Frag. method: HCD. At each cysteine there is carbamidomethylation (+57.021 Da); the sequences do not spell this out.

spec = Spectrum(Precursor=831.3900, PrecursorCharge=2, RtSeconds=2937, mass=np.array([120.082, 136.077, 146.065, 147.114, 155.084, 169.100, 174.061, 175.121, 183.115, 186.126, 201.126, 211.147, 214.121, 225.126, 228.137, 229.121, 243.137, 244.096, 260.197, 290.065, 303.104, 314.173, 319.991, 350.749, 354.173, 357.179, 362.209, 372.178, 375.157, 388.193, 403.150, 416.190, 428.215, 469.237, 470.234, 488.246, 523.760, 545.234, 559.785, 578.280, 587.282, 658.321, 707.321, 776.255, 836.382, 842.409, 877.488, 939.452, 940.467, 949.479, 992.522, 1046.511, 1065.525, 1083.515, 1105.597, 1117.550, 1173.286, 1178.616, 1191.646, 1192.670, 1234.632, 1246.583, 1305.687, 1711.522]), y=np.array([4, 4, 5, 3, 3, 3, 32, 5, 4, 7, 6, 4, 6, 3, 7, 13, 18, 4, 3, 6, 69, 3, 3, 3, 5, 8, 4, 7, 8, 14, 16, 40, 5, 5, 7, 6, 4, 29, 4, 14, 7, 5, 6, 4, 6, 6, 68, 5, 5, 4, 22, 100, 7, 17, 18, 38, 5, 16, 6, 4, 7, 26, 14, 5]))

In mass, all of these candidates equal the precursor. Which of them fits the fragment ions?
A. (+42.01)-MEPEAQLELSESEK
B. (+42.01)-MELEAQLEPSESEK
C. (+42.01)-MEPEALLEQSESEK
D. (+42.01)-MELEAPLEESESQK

Answer: D ((+42.01)-MELEAPLEESESQK). Totals of matched b and y ions: 4 for A, 10 for B, 5 for C and 12 for D.

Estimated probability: 99%
Peak annotations:
146.065,a1
147.114,y1
169.100,internal AP
174.061,b1
211.147,internal PL
225.126,internal EL-H2O
243.137,internal EL
303.104,b2
314.173,internal LEA
362.209,y3
372.178,internal ELE
388.193,a3
416.190,b3
469.237,internal PLEE
523.760,y9++
545.234,b4
578.280,y5
707.321,y6
836.382,y7
1046.511,y9
1117.550,y10
1246.583,y11